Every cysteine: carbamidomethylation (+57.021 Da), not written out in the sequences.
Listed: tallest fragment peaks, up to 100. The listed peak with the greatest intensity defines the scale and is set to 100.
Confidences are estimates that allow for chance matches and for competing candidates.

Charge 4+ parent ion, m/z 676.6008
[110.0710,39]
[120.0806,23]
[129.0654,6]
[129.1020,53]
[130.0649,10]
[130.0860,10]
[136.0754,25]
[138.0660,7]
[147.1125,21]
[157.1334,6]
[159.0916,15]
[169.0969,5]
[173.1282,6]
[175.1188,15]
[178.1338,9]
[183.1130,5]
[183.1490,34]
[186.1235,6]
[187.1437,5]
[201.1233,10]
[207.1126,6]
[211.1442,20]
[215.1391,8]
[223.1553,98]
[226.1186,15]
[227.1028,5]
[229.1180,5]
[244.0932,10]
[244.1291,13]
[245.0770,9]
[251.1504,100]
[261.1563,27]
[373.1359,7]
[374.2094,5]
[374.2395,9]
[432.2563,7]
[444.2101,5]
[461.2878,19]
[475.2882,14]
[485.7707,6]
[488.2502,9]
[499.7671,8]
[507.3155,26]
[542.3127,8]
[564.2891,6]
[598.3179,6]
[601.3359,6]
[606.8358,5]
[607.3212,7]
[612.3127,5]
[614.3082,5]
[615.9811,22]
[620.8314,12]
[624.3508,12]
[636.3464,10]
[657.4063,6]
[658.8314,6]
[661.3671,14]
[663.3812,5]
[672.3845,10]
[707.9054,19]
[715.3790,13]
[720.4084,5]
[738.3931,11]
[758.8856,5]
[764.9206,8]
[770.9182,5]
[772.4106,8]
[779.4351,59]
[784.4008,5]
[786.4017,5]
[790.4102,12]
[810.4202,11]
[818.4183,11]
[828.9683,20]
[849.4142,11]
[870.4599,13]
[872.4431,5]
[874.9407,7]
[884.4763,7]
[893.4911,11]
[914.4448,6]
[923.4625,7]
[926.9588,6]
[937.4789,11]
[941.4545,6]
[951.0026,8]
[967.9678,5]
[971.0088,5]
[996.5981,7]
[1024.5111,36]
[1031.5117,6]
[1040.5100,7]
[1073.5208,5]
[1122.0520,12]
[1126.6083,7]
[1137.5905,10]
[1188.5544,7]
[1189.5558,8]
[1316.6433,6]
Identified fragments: Imm-H = 110.0710, Imm-F = 120.0806, y1-H2O = 129.1020, y1-NH3 = 130.0860, Imm-Y = 136.0754, y1 = 147.1125, Imm-W = 159.0916, int IS-CO = 173.1282, int IS-H2O = 183.1130, int LP-CO = 183.1490, int TI-CO = 187.1437, int IS = 201.1233, int LP = 211.1442, int TI = 215.1391, a2 = 223.1553, int LD = 229.1180, y2-NH3 = 244.1291, b2 = 251.1504, y2 = 261.1563, int PIY = 374.2094, y3 = 374.2395, b4 = 461.2878, y4 = 475.2882, int PIYN = 488.2502, int PIYNL = 601.3359, b5 = 624.3508, y5 = 661.3671, b6 = 738.3931, y6 = 790.4102, y20+++ = 818.4183, y15++ = 926.9588, y7 = 937.4789, y8 = 1024.5111, y17-H2O++ = 1031.5117, y18++ = 1122.0520, y9 = 1137.5905
Proposed peptide: HLPIYNLDKDNDKISFEWTINK (very high, 99%)
Modifications: none
Molecular formula: C124H187N31O37
Error: +1.4 ppm
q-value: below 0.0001
Neutral mass: 2702.374 Da
Residues the ladder does not order: H1-L2, P3-I4, D8-K13

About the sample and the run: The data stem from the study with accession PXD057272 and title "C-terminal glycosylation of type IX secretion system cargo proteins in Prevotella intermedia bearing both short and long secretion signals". Sample from Prevotella intermedia ATCC 25611 = DSM 20706. Experimental condition: strain: ATCC 25611; medium: brain-heart infusion and tryptic soy broth with hemin, vitamin K and cysteine; time: 24 h growth. The enzyme used for digestion was trypsin. Measurements were performed with Orbitrap Fusion Lumos as the instrument.